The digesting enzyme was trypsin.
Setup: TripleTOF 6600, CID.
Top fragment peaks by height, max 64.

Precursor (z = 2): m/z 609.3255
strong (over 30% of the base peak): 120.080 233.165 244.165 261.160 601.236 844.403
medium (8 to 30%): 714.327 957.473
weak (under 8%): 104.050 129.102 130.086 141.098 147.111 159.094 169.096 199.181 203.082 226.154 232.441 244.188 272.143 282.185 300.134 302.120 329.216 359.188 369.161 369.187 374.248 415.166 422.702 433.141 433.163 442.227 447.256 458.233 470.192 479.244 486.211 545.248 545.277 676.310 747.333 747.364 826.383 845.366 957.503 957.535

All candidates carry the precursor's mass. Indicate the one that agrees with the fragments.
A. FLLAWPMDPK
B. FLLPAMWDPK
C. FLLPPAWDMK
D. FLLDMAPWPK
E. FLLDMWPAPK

B

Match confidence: near certain
Assignments: [(147.11, "y1"), (244.17, "y2"), (359.19, "y3"), (545.28, "y4"), (676.31, "y5"), (747.36, "y6"), (844.40, "y7"), (422.70, "y7²⁺"), (957.47, "y8"), (479.24, "y8²⁺"), (261.16, "b2"), (374.25, "b3"), (129.10, "y1-H2O"), (130.09, "y1-NH3"), (226.15, "y2-H2O"), (826.38, "y7-H2O"), (233.17, "a2"), (169.10, "int. PA"), (203.08, "int. AM"), (300.13, "int. PAM"), (104.05, "imm(M)"), (120.08, "imm(F)"), (159.09, "imm(W)")]